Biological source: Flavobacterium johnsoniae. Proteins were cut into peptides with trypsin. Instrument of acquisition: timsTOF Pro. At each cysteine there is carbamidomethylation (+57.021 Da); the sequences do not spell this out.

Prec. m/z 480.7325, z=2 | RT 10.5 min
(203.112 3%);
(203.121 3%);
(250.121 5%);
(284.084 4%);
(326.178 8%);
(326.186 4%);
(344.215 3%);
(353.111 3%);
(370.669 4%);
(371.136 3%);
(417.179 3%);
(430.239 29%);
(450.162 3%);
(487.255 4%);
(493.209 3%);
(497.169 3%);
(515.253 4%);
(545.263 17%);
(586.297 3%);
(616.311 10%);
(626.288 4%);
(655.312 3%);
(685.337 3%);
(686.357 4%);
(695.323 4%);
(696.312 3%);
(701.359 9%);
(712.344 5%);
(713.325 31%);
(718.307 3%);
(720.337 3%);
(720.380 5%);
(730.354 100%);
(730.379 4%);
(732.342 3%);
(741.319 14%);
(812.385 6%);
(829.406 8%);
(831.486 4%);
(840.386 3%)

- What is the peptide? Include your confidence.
  MVNADSPAR (prob. 99%)

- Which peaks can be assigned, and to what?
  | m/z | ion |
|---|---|
| 203.121 | a2 |
| 326.186 | y3-NH3 |
| 430.239 | y4 |
| 545.263 | y5 |
| 616.311 | y6 |
| 712.344 | y7-H2O |
| 713.325 | y7-NH3 |
| 730.354 | y7 |
| 812.385 | y8-NH3 |
| 829.406 | y8 |

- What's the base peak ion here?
  The signal at m/z 730.354 corresponds to y7, namely the last 7 residues (NADSPAR), charge 1+.

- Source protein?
  DnaJ domain-containing protein (SAMN05444388_10799, A0A1M6YBL3), residues 119 to 127.